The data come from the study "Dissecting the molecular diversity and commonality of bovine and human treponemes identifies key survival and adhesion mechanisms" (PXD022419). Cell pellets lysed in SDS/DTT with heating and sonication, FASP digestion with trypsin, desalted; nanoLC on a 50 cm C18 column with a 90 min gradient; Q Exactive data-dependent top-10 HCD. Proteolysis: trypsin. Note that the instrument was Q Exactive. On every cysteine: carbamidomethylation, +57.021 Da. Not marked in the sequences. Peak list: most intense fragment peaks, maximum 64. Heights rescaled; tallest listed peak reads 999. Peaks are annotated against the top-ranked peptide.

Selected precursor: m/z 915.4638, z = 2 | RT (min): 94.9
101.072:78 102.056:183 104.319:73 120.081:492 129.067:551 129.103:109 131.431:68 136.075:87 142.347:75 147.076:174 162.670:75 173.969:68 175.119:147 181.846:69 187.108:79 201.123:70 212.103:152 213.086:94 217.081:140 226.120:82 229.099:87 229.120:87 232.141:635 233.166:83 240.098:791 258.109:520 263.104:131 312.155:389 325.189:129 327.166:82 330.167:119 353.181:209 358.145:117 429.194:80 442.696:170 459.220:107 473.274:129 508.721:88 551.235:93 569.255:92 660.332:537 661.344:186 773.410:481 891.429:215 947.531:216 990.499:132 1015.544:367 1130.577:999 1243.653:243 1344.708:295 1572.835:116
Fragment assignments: y1 +R 175.119, y2 +G 232.141, y6 660.332, y7 +L 773.410, y9 +EL 1015.544, y10 +D 1130.577, y11 +I 1243.653, y12 +T 1344.708, y14 +LD 1572.835, b2 +EQ 258.109, b2-H2O 240.098, b3-H2O 353.181, b5-H2O 569.255, a1 102.056, int LD-CO 201.123, int DT 217.081, int LD 229.120, int LDT-H2O 312.155, int LDT 330.167, Imm-Q 101.072
Match: EQLDTIDELLGELEGR
How sure: very strong, 99%
Mods: none
Precursor mass error: +4.2 ppm
Bonds covered: 9 of 15
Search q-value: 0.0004
Source protein: Uncharacterized protein (HMPREF9195_00429, A0AA87NTM1)
Order not shown by the fragments: E1-Q2, L3-D4, E8-L9, G11-E14